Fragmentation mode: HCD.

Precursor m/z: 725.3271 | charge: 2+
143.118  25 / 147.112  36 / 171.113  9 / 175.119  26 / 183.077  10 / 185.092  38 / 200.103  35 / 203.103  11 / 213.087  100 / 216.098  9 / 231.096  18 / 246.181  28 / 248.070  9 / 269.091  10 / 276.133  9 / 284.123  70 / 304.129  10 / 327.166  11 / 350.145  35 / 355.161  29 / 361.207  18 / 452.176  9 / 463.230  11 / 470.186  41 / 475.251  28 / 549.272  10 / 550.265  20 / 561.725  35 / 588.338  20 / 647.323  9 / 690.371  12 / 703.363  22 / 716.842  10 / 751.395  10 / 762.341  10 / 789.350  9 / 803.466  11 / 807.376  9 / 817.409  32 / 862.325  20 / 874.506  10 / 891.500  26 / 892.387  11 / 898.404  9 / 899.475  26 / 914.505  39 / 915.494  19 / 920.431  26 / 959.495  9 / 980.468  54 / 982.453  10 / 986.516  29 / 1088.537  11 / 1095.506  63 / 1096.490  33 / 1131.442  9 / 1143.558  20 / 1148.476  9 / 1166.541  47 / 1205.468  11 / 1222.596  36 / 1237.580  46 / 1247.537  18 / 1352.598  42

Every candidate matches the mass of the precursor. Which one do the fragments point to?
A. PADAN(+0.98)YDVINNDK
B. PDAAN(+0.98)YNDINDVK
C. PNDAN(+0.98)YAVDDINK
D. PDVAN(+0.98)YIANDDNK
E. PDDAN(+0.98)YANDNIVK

The answer is B. Matching the b and y ions to the spectrum gives 9 for A, 17 for B, 3 for C, 4 for D and 7 for E.

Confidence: 0.99
Ions assigned: 213.09 b2, 284.12 b3, 1095.51 y9, 980.47 y8, 1166.54 y10, 1237.58 y11, 1352.60 y12, 470.19 b5, 185.09 a2, 147.11 y1, 817.41 y7, 355.16 b4, 475.25 y4, 246.18 y2, 703.36 y6, 862.33 b8, 588.34 y5, 361.21 y3, 327.17 a4, 452.18 b5-H2O